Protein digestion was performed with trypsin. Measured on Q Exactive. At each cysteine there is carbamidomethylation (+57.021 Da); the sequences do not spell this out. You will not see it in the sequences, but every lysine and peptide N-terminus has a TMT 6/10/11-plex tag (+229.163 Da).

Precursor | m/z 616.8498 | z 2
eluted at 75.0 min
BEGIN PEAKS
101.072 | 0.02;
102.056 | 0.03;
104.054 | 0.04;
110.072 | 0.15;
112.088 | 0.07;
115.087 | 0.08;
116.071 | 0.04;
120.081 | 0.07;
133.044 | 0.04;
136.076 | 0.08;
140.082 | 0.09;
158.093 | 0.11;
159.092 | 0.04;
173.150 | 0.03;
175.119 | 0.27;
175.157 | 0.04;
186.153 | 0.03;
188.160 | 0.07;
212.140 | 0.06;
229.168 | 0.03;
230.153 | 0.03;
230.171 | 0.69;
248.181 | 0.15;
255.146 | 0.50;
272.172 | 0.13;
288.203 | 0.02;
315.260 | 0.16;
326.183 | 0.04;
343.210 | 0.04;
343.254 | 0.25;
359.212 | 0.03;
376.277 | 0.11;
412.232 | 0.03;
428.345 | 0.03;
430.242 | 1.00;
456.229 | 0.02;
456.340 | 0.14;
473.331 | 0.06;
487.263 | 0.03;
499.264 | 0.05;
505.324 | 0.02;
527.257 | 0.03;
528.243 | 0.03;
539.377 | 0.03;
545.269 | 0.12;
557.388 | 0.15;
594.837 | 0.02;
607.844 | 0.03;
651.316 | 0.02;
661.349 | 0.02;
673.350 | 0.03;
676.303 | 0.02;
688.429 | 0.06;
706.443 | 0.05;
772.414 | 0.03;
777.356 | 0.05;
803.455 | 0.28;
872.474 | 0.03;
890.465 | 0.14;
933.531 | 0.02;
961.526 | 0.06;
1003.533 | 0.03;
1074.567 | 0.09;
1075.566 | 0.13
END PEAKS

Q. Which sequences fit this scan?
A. {"LLTMN[Deamidated]SAPR": "almost certain, 99%"}

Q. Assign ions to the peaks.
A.
104.054	M immonium
112.088	R-NH3 immonium
158.093	y_1-NH3
175.119	y_1
230.171	whole tag
255.146	y_2-NH3
272.172	y_2
315.260	a_1
326.183	y_3-NH3
343.210	y_3
343.254	b_1
412.232	y_4-H2O
428.345	a_2
430.242	y_4
456.340	b_2
527.257	y_5-H2O
528.243	y_5-NH3
539.377	b_3-H2O
545.269	y_5
557.388	b_3
607.844	parent-H2O++
688.429	b_4
777.356	y_7
803.455	b_5
872.474	b_6-H2O
933.531	a_7
961.526	b_7

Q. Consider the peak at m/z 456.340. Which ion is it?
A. m/z 456.340: b_2, the first 2 residues (LL), charge 1+.

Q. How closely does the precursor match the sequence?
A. Theoretical m/z 616.8472; mass error +4.3 ppm.

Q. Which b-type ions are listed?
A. b1, b2, b3, b4, b5 and b7.

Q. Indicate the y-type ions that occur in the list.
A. y1, y2, y3, y4, y5 and y7.